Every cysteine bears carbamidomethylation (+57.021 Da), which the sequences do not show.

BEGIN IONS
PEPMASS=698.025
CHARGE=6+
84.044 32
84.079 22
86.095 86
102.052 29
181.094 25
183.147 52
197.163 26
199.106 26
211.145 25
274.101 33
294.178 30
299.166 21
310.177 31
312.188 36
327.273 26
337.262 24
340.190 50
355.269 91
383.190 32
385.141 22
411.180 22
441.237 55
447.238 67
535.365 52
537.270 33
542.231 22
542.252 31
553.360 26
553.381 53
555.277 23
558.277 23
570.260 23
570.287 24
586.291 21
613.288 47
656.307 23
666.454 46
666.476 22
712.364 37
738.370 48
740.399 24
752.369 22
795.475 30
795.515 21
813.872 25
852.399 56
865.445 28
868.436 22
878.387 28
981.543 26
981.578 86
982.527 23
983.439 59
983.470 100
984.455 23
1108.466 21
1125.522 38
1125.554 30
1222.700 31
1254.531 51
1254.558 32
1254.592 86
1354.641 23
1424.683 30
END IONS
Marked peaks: 84.044 is immonium E-H2O, 86.095 is immonium L/I, 211.145 is int(IP), 310.177 is y2, 327.273 is a3, 337.262 is b3-H2O, 340.190 is int(PLE), 355.269 is b3, 441.237 is int(PTLE), 447.238 is y3, 535.365 is b5-H2O, 553.381 is b5, 555.277 is int(PSPTAT), 558.277 is y4-NH3, 613.288 is int(PLESDA), 666.454 is b6, 738.370 is y5, 813.872 is y13++, 852.399 is y6, 878.387 is y14++, 981.578 is b9, 983.439 is y16++, 1108.466 is y8-NH3, 1125.522 is y8, 1222.700 is b11, 1254.558 is y9, 1424.683 is y11
Rank 1: KIIPTLEEGLQLPSPTATSQLPLESDAVECLNYQHYK (prob. 90%)
Modifications: only the fixed ones
Monoisotopic mass: 4182.1195 Da
Explained intensity: 51%
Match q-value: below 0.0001
Source protein: Heterogeneous nuclear ribonucleoprotein K (HNRNPK, P61978)
Residues: 103-139
Protein's organism: Homo sapiens
Precursor neutral mass: 4182.106 Da
Order taken from the database: K1-I3, P4-T5, E7-G9, L10-Q11, L12-L21, P22-L23, S25-D26, A27-V28, C30-L31, Y33-Q34, Y36-K37

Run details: Sample origin: Homo sapiens. Shotgun proteome profiling of a human induced pluripotent stem cell line using a long monolithic silica C18 column without prefractionation. Replicate injections were measured to build a protein database; no experimental comparison is designed. Digestion was done with trypsin. Tandem mass spectra were obtained on TripleTOF 5600.